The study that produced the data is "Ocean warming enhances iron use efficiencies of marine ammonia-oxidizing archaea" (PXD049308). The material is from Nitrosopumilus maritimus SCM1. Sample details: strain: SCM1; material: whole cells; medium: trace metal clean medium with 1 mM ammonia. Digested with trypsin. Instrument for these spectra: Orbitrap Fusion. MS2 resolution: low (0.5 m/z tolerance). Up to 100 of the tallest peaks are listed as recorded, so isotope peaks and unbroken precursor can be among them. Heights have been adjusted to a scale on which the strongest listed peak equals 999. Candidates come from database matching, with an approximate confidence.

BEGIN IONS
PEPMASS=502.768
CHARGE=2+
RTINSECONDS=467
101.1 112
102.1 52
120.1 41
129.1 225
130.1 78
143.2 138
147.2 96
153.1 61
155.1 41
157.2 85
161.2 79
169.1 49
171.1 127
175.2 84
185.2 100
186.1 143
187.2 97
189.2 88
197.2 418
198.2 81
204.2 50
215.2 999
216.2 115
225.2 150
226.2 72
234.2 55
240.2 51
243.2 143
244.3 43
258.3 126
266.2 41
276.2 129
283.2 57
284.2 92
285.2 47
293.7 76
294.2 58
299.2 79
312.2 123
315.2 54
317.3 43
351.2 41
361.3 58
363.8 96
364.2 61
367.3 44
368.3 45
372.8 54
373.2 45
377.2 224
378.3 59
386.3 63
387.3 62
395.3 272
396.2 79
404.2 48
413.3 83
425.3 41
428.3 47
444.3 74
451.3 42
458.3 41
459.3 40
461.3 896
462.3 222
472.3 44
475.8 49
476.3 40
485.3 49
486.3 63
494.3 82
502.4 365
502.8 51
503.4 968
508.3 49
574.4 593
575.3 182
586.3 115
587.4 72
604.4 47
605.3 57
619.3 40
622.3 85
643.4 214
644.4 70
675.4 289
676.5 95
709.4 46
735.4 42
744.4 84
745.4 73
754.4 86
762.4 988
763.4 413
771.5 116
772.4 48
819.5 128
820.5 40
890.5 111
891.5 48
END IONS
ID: EISTLGQEK
Estimated confidence: high, 99%
Mods: none
Molecular formula: C42H73N11O17
Calculated monoisotopic mass: 1003.5186 Da
Bond coverage: 7 of 8
Protein match: Beta-lactamase domain protein (Nmar_0321, A9A433)
Location: 175-183
Taxon: Nitrosopumilus maritimus
Precursor neutral mass: 1003.521 Da
Residues the ladder does not order: E1-I2
Peaks accounted for: 147.2 -> y1+ | 276.2 -> y2+ | 404.2 -> y3+ | 461.3 -> y4+ | 574.4 -> y5+ | 675.4 -> y6+ | 762.4 -> y7+ | 243.2 -> b2+ | 129.1 -> y1-H2O+ | 386.3 -> y3-H2O+ | 744.4 -> y7-H2O+ | 225.2 -> b2-H2O+ | 312.2 -> b3-H2O+ | 413.3 -> b4-H2O+ | 215.2 -> a2+ | 462.3 -> y4+ M+1 | 575.3 -> y5+ M+1 | 676.5 -> y6+ M+1 | 763.4 -> y7+ M+1